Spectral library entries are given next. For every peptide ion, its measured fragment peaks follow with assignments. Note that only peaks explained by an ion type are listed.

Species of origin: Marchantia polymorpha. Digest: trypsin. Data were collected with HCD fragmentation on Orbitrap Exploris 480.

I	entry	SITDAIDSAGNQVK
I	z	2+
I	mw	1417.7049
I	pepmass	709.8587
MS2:
129.102		114 [y1-H2O]
130.086		59 [y1-NH3]
147.113		113 [y1]
173.128		1000 [a2]
189.087		34 [int(TD-CO)]
201.123		420 [b2]
217.082		191 [int(TD)]
228.133		44 [int(QV)]
246.181		37 [y2]
288.118		259 [int(TDA)]
300.130		33 [int(GNQ)]
302.171		61 [b3]
357.212		33 [y3-NH3]
374.239		34 [y3]
399.187		69 [b4-H2O]
401.202		37 [int(ITDA)]
417.197		53 [b4]
460.239		42 [a5]
470.224		113 [b5-H2O]
488.234		91 [b5]
488.282		45 [y4]
545.303		163 [y5]
616.340		119 [y6]
703.372		286 [y7]
800.386		31 [y8-H2O]
801.375		55 [y8-NH3]
818.399		606 [y8]
931.482		310 [y9]
1002.521		180 [y10]
1117.546		157 [y11]
1218.596		267 [y12]
Posterior probability: 0.99

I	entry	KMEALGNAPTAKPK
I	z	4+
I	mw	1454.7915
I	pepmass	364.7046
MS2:
129.102		699 [y1-H2O]
130.086		57 [y1-NH3]
141.102		76 [int(AP-CO)]
143.118		143 [int(LG-CO)]
147.113		133 [y1]
158.092		192 [int(NA-CO)]
169.097		49 [int(AP)]
171.113		173 [int(LG)]
172.071		1000 [int(GN)]
181.097		72 [int(PT-H2O)]
186.087		79 [int(NA)]
199.107		83 [int(PT)]
200.139		190 [int(AK)]
226.155		168 [y2-H2O]
243.107		157 [int(GNA)]
244.165		737 [y2]
252.134		145 [int(APT-H2O)]
260.143		109 [b2]
261.090		78 [int(ME)]
270.145		112 [int(APT)]
283.176		79 [int(TAK-H2O)]
301.187		61 [int(TAK)]
312.197		113 [y6-H2O^2]
321.202		682 [y6^2]
332.127		152 [int(MEA)]
356.720		122 [y7^2]
371.174		87 [b3-H2O]
372.260		117 [y3]
389.185		199 [b3]
398.240		235 [int(PTAK)]
405.228		70 [y8-NH3^2]
432.227		63 [a4]
433.740		102 [y9-NH3^2]
442.211		104 [b4-H2O]
442.253		97 [y9^2]
443.192		50 [b4-NH3]
443.296		147 [y4]
460.221		920 [b4]
544.344		403 [y5]
573.305		48 [b5]
623.384		75 [y6-H2O]
641.397		739 [y6]
712.435		109 [y7]
Posterior probability: 0.99